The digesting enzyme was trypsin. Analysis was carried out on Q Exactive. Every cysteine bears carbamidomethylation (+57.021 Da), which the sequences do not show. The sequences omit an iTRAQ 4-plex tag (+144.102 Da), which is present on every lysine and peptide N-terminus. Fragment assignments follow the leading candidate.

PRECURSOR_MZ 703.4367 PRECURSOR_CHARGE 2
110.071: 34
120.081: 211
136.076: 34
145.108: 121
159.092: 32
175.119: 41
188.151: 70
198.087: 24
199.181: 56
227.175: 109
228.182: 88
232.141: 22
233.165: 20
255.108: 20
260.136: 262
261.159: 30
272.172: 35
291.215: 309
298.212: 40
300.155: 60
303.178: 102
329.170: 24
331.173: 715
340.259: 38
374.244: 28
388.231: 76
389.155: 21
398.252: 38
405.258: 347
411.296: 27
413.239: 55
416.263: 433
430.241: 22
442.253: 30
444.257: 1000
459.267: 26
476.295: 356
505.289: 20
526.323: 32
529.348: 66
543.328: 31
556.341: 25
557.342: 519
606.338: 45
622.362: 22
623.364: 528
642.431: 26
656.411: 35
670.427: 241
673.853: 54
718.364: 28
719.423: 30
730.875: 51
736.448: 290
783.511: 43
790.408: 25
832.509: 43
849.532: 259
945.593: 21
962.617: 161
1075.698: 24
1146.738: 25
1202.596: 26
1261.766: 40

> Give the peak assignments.
291.215 (y(1)), 405.258 (y(2)), 476.295 (y(3)), 623.364 (y(4)), 736.448 (y(5)), 849.532 (y(6)), 962.617 (y(7)), 1075.698 (y(8)), 1146.738 (y(9)), 260.136 (b(1)), 331.173 (b(2)), 444.257 (b(3)), 557.342 (b(4)), 670.427 (b(5)), 783.511 (b(6)), 388.231 (y(2)-NH3), 459.267 (y(3)-NH3), 606.338 (y(4)-NH3), 719.423 (y(5)-NH3), 832.509 (y(6)-NH3), 945.593 (y(7)-NH3), 232.141 (a(1)), 303.178 (a(2)), 416.263 (a(3)), 529.348 (a(4)), 642.431 (a(5)), 199.181 (internal-II-CO), 227.175 (internal-II), 233.165 (internal-IF-CO), 261.159 (internal-IF), 298.212 (internal-AII), 340.259 (internal-IIL), 374.244 (internal-LIF), 411.296 (internal-AIIL), 120.081 (F immonium), 145.108 (whole tag)

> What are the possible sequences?
DAIILIFANK [probable]

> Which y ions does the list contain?
y1, y2, y3, y4, y5, y6, y7, y8 and y9.

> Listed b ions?
b1, b2, b3, b4, b5 and b6.